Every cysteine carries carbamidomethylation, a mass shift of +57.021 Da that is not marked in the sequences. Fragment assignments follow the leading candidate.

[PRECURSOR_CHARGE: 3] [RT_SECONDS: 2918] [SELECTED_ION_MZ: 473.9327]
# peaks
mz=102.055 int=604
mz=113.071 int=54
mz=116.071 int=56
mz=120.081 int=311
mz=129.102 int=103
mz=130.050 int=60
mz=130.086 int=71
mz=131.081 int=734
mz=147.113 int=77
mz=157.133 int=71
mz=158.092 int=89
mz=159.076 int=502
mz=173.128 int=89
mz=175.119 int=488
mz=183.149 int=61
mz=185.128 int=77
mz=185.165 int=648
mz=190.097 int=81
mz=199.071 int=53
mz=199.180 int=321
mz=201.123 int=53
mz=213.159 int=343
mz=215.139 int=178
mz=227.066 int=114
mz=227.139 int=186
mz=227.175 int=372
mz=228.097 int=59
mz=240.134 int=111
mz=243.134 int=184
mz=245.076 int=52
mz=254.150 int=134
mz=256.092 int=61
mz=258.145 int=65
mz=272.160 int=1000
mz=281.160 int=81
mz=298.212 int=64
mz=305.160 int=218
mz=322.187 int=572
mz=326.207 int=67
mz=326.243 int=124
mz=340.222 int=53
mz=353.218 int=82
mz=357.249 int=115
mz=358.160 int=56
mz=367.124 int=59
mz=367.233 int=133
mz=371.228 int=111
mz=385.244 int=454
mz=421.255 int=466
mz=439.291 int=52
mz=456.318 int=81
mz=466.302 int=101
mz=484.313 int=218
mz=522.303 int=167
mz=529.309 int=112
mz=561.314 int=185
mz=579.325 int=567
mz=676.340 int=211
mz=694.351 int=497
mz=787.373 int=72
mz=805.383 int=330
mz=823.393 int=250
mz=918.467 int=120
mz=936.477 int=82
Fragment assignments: 272.160 b3, 131.081 a2, 185.165 internal-LV-CO, 102.055 E immonium, 322.187 y2, 579.325 y5, 159.076 b2, 694.351 y6, 175.119 y1, 421.255 y3, 385.244 b4, 227.175 internal-LL, 213.159 internal-LV, 805.383 y7-H2O, 199.180 internal-LL-CO, 120.081 F immonium, 823.393 y7, 305.160 y2-NH3, 484.313 b5, 676.340 y6-H2O, 561.314 y5-H2O, 243.134 internal-LE, 215.139 internal-LE-CO, 522.303 y4, 254.150 b3-H2O, 367.233 b4-H2O, 326.243 internal-LLV, 918.467 y8-H2O, 357.249 a4, 227.066 internal-ED-H2O, 240.134 internal-GTV-H2O, 466.302 b5-H2O, 173.128 internal-TV-CO, 158.092 y1-NH3, 936.477 y8, 456.318 a5, 281.160 y5-H2O^2, 185.128 internal-AL, 157.133 internal-AL-CO, 258.145 internal-GTV, 298.212 internal-ALL, 358.160 internal-LED, 201.123 internal-TV, 245.076 internal-ED
Putative peptide: SALLVLEDGTVFR (99%)
Modifications: none
Elemental formula: C64H106N16O20
From protein: Carbamoyl phosphate synthase small chain (carA, B6ENC9)
Position in protein: 4-16
Species: Aliivibrio salmonicida

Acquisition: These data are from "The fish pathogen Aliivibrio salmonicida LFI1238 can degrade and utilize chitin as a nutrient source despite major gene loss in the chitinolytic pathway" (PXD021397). The biological material was derived from Aliivibrio salmonicida LFI1238. Recorded for this sample: strain: LFI1238; medium: minimal medium with 1% beta-chitin as sole carbon source; time: mid-exponential phase. Protease: trypsin. The measurements used Q Exactive as the mass spectrometer and HCD for fragmentation.